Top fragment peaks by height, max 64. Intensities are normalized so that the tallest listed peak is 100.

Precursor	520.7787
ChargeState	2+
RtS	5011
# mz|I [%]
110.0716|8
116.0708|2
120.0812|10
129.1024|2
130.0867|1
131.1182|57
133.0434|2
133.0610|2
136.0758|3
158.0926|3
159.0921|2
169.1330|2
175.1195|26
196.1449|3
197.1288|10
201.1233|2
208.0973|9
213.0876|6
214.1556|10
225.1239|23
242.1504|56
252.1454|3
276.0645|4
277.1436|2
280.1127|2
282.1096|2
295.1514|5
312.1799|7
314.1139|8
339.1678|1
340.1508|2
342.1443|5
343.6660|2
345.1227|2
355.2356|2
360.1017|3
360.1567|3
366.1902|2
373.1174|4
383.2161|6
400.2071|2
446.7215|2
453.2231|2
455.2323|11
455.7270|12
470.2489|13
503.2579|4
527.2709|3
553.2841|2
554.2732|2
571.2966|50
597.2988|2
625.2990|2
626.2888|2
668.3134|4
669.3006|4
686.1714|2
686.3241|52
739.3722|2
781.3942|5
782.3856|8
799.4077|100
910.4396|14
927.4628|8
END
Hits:
- LQLDTSAHR 99%
Theoretical neutral mass: 1039.5411 Da
Mass error: +1.7 ppm
Intensity explained: 72%
Cleavages seen: 8 of 8
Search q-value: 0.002
Termini: one end was not made by the enzyme
Stretches of unproven order: none
Ion assignments: 110.0716 is imm(H) | 158.0926 is y1-NH3 | 175.1195 is y1 | 214.1556 is a2 | 225.1239 is b2-NH3 | 242.1504 is b2 | 277.1436 is y5-H2O^2+ | 295.1514 is y2-NH3 | 312.1799 is y2 | 343.6660 is y6^2+ | 355.2356 is b3 | 366.1902 is y3-NH3 | 383.2161 is y3 | 400.2071 is y7^2+ | 453.2231 is y4-NH3 | 455.2323 is y8-H2O^2+ | 455.7270 is y8-NH3^2+ | 470.2489 is y4 | 553.2841 is y5-H2O | 571.2966 is y5 | 668.3134 is y6-H2O | 669.3006 is y6-NH3 | 686.3241 is y6 | 781.3942 is y7-H2O | 782.3856 is y7-NH3 | 799.4077 is y7 | 910.4396 is y8-NH3 | 927.4628 is y8

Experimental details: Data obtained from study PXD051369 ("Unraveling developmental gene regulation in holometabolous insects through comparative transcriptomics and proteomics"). Source species: Bombyx mori. Recorded for this sample: material: whole animal; time: egg, freshly laid (white); stage: egg. Digestion: trypsin. The mass spectrometer used was Orbitrap Exploris 480, with HCD as the fragmentation method.